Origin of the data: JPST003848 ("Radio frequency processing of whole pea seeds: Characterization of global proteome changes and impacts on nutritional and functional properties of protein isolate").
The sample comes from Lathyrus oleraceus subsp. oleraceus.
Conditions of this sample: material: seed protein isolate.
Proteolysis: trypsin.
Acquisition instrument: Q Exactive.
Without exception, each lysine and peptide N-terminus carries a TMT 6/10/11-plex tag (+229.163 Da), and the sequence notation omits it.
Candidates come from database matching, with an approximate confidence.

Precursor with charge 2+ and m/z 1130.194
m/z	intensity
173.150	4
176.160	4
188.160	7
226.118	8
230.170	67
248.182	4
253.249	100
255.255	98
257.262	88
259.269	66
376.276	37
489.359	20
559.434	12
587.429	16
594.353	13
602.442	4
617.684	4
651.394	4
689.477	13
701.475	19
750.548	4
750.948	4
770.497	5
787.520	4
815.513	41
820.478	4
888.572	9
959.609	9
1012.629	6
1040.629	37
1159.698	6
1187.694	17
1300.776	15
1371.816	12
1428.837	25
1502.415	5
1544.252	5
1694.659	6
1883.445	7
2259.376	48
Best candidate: KNNPQFLAGAASILK, high
Chemical formula: C95[13C]12H178N23[15N]3O26 | Intensity explained: 49% | Bonds covered: 12 of 14 | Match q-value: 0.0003 | Measured neutral mass: 2258.373 Da | Order not shown by the fragments: P4-Q5
Assigned peaks:
  230.170 whole tag
  376.276 y1
  489.359 y2
  559.434 a1
  587.429 b1
  602.442 y3
  689.477 y4
  701.475 b2
  787.520 a3
  815.513 b3
  888.572 y7
  959.609 y8
  1012.629 a5
  1040.629 b5
  1159.698 a6
  1187.694 b6
  1300.776 b7
  1371.816 b8
  1428.837 b9
  2259.376 precursor